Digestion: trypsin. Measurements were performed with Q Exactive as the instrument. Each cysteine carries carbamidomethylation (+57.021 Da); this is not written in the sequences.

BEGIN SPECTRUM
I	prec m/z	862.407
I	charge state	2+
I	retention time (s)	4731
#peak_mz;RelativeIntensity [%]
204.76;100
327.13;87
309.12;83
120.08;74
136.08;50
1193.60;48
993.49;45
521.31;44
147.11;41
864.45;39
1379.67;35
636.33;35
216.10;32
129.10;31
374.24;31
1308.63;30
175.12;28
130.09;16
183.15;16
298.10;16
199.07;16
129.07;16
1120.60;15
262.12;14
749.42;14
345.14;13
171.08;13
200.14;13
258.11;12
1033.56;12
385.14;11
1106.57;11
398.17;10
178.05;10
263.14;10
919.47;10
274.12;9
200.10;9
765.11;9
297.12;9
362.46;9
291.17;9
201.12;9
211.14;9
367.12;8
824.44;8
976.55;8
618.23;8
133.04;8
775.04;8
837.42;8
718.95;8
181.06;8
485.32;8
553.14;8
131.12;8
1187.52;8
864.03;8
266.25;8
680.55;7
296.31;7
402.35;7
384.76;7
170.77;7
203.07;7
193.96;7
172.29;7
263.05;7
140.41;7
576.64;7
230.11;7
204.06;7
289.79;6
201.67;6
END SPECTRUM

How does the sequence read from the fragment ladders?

Precursor m/z 862.407 at 2+ works out to 1722.799 Da neutral mass.

y series | from C-terminus | start H2O + H+ (19.018):
y1 147.11: +128.09 = K
y3 374.24: +227.13 = tentatively A + R, or L/I + N, or Q + V, order unknown
y4 521.31: +147.07 = F
y5 636.33: +115.02 = D
y6 749.42: +113.09 = L/I
y7 864.45: +115.03 = D
y8 993.49: +129.04 = E
y9 1106.57: +113.08 = L/I
y10 1193.60: +87.03 = S
y11 1308.63: +115.03 = D
y12 1379.67: +71.04 = A
MH+ exceeds the last y ion by 344.14, corresponding to a gap, not read here

b ions: N-terminus first, starting mass one proton (1.007):
b 345.14: +344.13 = a gap, not read here
b 618.23: +273.09 = a gap, not read here

So far the sequence reads <gap 344.13>ADSLEDLDF<gap 227.13>K, with masses in place of the unread parts. Each L may be isoleucine.

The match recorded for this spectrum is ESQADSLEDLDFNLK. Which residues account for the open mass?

The gap of 344.13 is ESQ, calculated 344.133.
The gap of 227.13 is NL, calculated 227.127.
Whole peptide: calculated 1722.795 Da, measured 1722.799.

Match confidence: confident
Annotated peaks: 327.13 b3-H2O; 120.08 imm F; 1193.60 y10; 993.49 y8; 521.31 y4; 147.11 y1; 864.45 y7; 1379.67 y12; 636.33 y5; 216.10 int(SQ); 129.10 y1-H2O; 374.24 y3; 1308.63 y11; 130.09 y1-NH3; 199.07 b2-H2O; 262.12 int(FN); 749.42 y6; 345.14 b3; 1106.57 y9; 398.17 b4-H2O; 200.10 int(QA); 201.12 int(SL); 618.23 b6; 203.07 int(DS)